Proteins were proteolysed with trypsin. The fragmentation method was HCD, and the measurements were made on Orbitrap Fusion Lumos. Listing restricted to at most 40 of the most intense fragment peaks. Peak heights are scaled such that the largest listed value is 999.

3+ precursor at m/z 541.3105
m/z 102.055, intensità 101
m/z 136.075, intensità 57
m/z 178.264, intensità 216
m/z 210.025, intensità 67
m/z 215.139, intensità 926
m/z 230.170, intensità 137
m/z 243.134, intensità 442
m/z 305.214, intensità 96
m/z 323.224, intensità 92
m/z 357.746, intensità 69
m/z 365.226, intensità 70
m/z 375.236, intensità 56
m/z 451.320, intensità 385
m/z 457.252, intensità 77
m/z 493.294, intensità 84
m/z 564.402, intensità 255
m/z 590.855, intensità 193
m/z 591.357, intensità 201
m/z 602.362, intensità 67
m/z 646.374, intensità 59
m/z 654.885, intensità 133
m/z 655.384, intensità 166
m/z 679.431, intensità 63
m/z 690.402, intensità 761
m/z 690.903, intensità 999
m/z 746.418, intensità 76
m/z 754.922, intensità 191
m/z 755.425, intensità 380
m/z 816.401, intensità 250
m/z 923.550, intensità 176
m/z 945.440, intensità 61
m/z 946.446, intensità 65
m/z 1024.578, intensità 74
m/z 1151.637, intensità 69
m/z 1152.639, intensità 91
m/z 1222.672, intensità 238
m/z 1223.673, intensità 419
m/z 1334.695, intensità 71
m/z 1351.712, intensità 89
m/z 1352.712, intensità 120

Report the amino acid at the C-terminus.
K, lysine.

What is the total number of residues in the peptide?
11 residues in total.

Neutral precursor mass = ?
1620.910 Da, calculated as (m/z − 1.00728) × 3.

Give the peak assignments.
451.320,y1 +K[+304.2071]
564.402,y2 +L
679.431,y3 +D
923.550,y5 +PF
590.855,y7²⁺ +TR
654.885,y8²⁺ +Q
690.402,y9²⁺ +A
754.922,y10²⁺ +E
243.134,b2 +LE
646.374,y8-NH3²⁺
215.139,a2
457.252,internal AQTR
102.055,Imm-E
305.214,whole tag
591.357,y7²⁺ iso1
655.384,y8²⁺ iso1
690.903,y9²⁺ iso1

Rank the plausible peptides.
  LEAQTRPFDLK[+304.2071], probability 0.90

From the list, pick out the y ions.
y1, y2, y3, y5, y7, y8, y9 and y10.

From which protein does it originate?
Myosin-7 (Myh7, Q91Z83), residues 24 to 34.

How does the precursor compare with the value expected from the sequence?
Theoretical m/z 541.3126; mass error -3.9 ppm.

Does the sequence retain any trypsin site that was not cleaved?
Missed cleavages: none.